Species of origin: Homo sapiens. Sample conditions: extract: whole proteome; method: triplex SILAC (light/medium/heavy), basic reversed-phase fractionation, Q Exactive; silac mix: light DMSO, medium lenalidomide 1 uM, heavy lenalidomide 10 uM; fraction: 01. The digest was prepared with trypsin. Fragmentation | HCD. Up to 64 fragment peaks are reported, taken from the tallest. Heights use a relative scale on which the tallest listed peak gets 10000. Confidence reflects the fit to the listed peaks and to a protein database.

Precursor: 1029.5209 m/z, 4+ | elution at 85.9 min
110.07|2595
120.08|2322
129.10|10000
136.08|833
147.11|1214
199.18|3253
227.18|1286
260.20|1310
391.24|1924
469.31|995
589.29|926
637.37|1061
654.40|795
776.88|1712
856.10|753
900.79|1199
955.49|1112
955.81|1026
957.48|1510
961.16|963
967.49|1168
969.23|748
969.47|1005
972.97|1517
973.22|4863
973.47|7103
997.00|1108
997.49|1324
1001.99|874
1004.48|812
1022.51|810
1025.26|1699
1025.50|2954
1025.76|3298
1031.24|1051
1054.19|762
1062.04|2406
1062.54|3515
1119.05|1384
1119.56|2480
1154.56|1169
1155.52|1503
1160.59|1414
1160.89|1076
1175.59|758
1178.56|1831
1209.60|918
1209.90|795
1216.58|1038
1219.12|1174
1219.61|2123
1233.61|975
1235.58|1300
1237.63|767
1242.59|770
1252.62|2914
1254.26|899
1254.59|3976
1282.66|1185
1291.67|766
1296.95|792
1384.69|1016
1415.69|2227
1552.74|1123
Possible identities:
1. LIKNNASTDYDLSDKSINPLGGFVHYGEVTNDFVMLK, secure, 99%
Modifications: none | Molecular formula: C184H284N46O59S | Error: +4.6 ppm | Cleavages seen: 17 of 36
Interpreted peaks:
110.07|2595 [immonium H]
120.08|2322 [immonium F]
129.10|10000 [y1-H2O]
136.08|833 [immonium Y]
147.11|1214 [y1]
199.18|3253 [a2]
227.18|1286 [b2]
260.20|1310 [y2]
391.24|1924 [y3]
469.31|995 [b4]
589.29|926 [b16+++]
637.37|1061 [y5]
654.40|795 [b6]
776.88|1712 [y13++]
856.10|753 [unassigned]
900.79|1199 [b25+++]
955.49|1112 [unassigned]
955.81|1026 [unassigned]
957.48|1510 [unassigned]
961.16|963 [unassigned]
967.49|1168 [y8]
969.23|748 [unassigned]
969.47|1005 [unassigned]
972.97|1517 [y35++++]
973.22|4863 [y35++++ isotope]
973.47|7103 [y35++++ 2nd isotope]
997.00|1108 [b18++]
997.49|1324 [unassigned]
1001.99|874 [unassigned]
1004.48|812 [unassigned]
1022.51|810 [unassigned]
1025.26|1699 [precursor-NH3++++]
1025.50|2954 [precursor-NH3++++ isotope]
1025.76|3298 [precursor-NH3++++ 2nd isotope]
1031.24|1051 [unassigned]
1054.19|762 [unassigned]
1062.04|2406 [y19++]
1062.54|3515 [y19++ isotope]
1119.05|1384 [y20++]
1119.56|2480 [y20++ isotope]
1154.56|1169 [y31+++]
1155.52|1503 [unassigned]
1160.59|1414 [unassigned]
1160.89|1076 [unassigned]
1175.59|758 [y21++]
1178.56|1831 [y10-NH3]
1209.60|918 [unassigned]
1209.90|795 [unassigned]
1216.58|1038 [unassigned]
1219.12|1174 [y22++]
1219.61|2123 [unassigned]
1233.61|975 [unassigned]
1235.58|1300 [b11]
1237.63|767 [unassigned]
1242.59|770 [unassigned]
1252.62|2914 [y11]
1254.26|899 [y34+++]
1254.59|3976 [unassigned]
1282.66|1185 [unassigned]
1291.67|766 [unassigned]
1296.95|792 [y35+++]
1384.69|1016 [unassigned]
1415.69|2227 [y12]
1552.74|1123 [y13]